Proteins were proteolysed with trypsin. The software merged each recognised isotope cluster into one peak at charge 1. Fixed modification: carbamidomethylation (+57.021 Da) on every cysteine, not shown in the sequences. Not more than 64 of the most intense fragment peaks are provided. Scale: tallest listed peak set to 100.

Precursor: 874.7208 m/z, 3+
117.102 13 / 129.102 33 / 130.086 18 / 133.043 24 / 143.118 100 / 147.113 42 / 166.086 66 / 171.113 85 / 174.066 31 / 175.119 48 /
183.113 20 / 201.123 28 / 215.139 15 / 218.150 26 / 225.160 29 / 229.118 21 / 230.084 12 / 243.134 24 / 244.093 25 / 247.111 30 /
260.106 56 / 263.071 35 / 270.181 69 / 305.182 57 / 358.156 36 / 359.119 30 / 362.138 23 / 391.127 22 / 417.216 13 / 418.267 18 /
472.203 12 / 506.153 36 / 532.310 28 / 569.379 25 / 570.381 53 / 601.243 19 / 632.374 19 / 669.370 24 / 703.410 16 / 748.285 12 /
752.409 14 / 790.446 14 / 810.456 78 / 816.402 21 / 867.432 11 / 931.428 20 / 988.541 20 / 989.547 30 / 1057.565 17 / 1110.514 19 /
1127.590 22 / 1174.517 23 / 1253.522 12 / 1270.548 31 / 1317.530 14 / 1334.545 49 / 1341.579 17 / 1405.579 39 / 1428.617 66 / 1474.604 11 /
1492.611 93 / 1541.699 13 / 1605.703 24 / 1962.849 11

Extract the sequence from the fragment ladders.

Precursor at m/z 874.7208 and 3+, hence neutral mass 2621.141 Da.

y series, C-terminal residue first, counted from water plus a proton (19.018):
y1 147.113: +128.095 = K
y2 218.150: +71.037 = A
y3 305.182: +87.032 = S
y4 418.267: +113.085 = L/I
y5 532.310: +114.043 = N
y6 669.370: +137.060 = H
y7 816.402: +147.032 = M(+15.99)
y8 931.428: +115.026 = D
y10 1174.517: +243.089 = possibly D + Q, or E + N, or G + W
y11 1334.545: +160.028 = C(+57.02)
y12 1405.579: +71.034 = A
y13 1492.611: +87.032 = S
y14 1605.703: +113.092 = L/I
y ion 1962.849: +357.146 = unidentified residues
Last y ion to whole peptide (MH+): 659.30 = unidentified residues

Take a proton (1.007) as the start and read the b series from the N-terminus:
b2 171.113: +170.106 = possibly A + V, or G + L/I
b3 270.181: +99.068 = V
b4 417.216: +147.035 = M(+15.99)

Across the two ladders, b 417.216 to the complement of y 1962.849: 243.09 = possibly D + Q, or E + N, or G + W

Partial sequence: <170.106>VM(+15.99)<243.09><357.146>LSAC<243.089>DM(+15.99)HNLSAK. I and L are not distinguished.

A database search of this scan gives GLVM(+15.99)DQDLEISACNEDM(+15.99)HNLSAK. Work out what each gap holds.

170.106 = GL (calculated 170.106)
243.09 = DQ (calculated 243.086)
357.146 = DLE (calculated 357.154)
243.089 = NE (calculated 243.086)
The peptide's calculated mass is 2621.141 Da.

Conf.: high, 99%
Peaks accounted for:
mz,ion
147.11,y1+
218.15,y2+
305.18,y3+
418.27,y4+
532.31,y5+
669.37,y6+
816.40,y7+
931.43,y8+
1174.52,y10+
1334.55,y11+
1405.58,y12+
1492.61,y13+
1605.70,y14+
1962.85,y17+
171.11,b2+
270.18,b3+
417.22,b4+
129.10,y1-H2O+
130.09,y1-NH3+
201.12,y2-NH3+
752.41,y7-CH4SO+
867.43,y8-CH4SO+
1110.51,y10-CH4SO+
1270.55,y11-CH4SO+
1317.53,y11-NH3+
1341.58,y12-CH4SO+
1428.62,y13-CH4SO+
1474.60,y13-H2O+
1541.70,y14-CH4SO+
143.12,a2+
215.14,int. LE-CO
229.12,int. DL
243.13,int. LE
244.09,int. DQ
247.11,int. VM(+15.99)
263.07,int. M(+15.99)D
359.12,int. DQD
362.14,int. VM(+15.99)D
391.13,int. M(+15.99)DQ
472.20,int. DQDL
506.15,int. M(+15.99)DQD
133.04,imm(C(cam))